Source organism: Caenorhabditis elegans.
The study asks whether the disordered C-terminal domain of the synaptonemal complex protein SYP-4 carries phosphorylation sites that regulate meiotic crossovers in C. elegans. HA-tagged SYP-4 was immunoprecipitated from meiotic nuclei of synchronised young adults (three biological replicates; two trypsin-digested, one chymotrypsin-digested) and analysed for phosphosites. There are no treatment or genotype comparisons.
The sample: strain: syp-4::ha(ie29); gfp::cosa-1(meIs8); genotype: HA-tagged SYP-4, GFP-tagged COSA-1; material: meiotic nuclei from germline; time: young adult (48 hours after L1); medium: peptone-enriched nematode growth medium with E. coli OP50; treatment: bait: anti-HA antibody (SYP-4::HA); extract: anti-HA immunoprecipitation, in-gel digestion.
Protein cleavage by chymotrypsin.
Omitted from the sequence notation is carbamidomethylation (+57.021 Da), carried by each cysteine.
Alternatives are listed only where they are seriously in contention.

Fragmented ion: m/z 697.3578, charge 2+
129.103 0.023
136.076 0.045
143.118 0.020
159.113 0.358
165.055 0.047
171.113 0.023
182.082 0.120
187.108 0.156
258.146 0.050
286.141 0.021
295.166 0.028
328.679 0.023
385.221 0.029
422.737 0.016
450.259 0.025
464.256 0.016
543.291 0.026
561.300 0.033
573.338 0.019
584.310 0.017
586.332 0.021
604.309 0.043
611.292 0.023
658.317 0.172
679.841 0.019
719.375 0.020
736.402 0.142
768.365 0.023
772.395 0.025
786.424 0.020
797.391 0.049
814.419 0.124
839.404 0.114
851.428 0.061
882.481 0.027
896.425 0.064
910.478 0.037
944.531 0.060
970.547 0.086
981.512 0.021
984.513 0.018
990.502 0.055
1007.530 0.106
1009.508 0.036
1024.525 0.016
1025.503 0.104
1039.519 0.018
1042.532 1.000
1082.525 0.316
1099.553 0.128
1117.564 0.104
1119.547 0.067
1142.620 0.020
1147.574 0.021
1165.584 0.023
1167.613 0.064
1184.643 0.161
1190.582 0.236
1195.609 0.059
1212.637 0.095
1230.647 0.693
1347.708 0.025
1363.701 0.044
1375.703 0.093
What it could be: {"SVAERDRLDGLY": "99%"}
Modifications: none
Molecular formula: C59H96N18O21
Theoretical neutral mass: 1392.6997 Da
Intensity explained: 68%
Bonds covered: 10 of 11
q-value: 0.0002
Measured neutral mass: 1392.701 Da
Specificity: one end was not made by the enzyme
Fragment ions:
129.103 0.023 "none"
136.076 0.045 "immonium Y"
143.118 0.020 "internal-VA-CO"
159.113 0.358 "a2"
165.055 0.047 "none"
171.113 0.023 "internal-VA"
182.082 0.120 "y1"
187.108 0.156 "b2"
258.146 0.050 "b3"
286.141 0.021 "internal-LDG"
295.166 0.028 "y2"
328.679 0.023 "none"
385.221 0.029 "internal-DRL"
422.737 0.016 "none"
450.259 0.025 "none"
464.256 0.016 "b8^2+"
543.291 0.026 "b5"
561.300 0.033 "none"
573.338 0.019 "none"
584.310 0.017 "none"
586.332 0.021 "none"
604.309 0.043 "y10^2+"
611.292 0.023 "none"
658.317 0.172 "b6"
679.841 0.019 "none"
719.375 0.020 "y6-NH3"
736.402 0.142 "y6"
768.365 0.023 "none"
772.395 0.025 "none"
786.424 0.020 "a7"
797.391 0.049 "b7-NH3"
814.419 0.124 "b7"
839.404 0.114 "none"
851.428 0.061 "y7"
882.481 0.027 "none"
896.425 0.064 "none"
910.478 0.037 "b8-NH3"
944.531 0.060 "none"
970.547 0.086 "none"
981.512 0.021 "none"
984.513 0.018 "none"
990.502 0.055 "y8-NH3"
1007.530 0.106 "y8"
1009.508 0.036 "none"
1024.525 0.016 "b9-H2O"
1025.503 0.104 "b9-NH3"
1039.519 0.018 "none"
1042.532 1.000 "b9"
1082.525 0.316 "b10-NH3"
1099.553 0.128 "b10"
1117.564 0.104 "none"
1119.547 0.067 "y9-NH3"
1142.620 0.020 "none"
1147.574 0.021 "none"
1165.584 0.023 "none"
1167.613 0.064 "none"
1184.643 0.161 "a11"
1190.582 0.236 "y10-NH3"
1195.609 0.059 "b11-NH3"
1212.637 0.095 "b11"
1230.647 0.693 "none"
1347.708 0.025 "none"
1363.701 0.044 "none"
1375.703 0.093 "none"